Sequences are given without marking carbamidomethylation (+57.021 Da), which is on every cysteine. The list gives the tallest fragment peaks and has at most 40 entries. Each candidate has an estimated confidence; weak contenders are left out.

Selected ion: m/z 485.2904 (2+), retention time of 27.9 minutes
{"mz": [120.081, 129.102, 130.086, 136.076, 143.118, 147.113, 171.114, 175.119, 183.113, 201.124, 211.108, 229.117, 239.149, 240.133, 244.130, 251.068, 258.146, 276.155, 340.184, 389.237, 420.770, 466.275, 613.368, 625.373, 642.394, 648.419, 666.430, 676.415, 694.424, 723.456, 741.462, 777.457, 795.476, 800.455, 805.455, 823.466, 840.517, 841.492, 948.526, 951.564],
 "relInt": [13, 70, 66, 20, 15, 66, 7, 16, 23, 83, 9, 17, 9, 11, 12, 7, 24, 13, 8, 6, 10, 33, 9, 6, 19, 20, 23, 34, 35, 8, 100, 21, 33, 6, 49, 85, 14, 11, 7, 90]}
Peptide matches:
* EVVRPLEK [99%]
Formula: C43H76N12O13; Calculated mass: 968.5655 Da; Precursor mass error: +0.8 ppm; Intensity explained: 72%; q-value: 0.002; Source protein: Nestin (NES, P48681); Taxon: Homo sapiens; Residues the ladder does not order: R4-P5
Peak identities: 741.462 (y_6), 823.466 (b_7), 201.124 (a_2), 129.102 (y_1-H2O), 147.113 (y_1), 130.086 (y_1-NH3), 805.455 (b_7-H2O), 694.424 (b_6), 676.415 (b_6-H2O), 795.476 (a_7), 466.275 (b_4-H2O), 258.146 (y_2-H2O), 666.430 (a_6), 642.394 (y_5), 229.117 (b_2), 276.155 (y_2), 420.770 (y_7 2+), 211.108 (b_2-H2O), 723.456 (y_6-H2O), 340.184 (internal PLE), 625.373 (y_5-NH3), 389.237 (y_3)

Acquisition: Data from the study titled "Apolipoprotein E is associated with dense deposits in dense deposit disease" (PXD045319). Species: Homo sapiens. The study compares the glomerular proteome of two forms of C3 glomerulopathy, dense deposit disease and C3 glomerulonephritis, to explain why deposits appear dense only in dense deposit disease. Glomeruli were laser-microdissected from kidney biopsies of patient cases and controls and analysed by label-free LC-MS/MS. Conditions of this sample: material: laser-microdissected glomeruli (FFPE kidney biopsy). Proteins were digested with trypsin.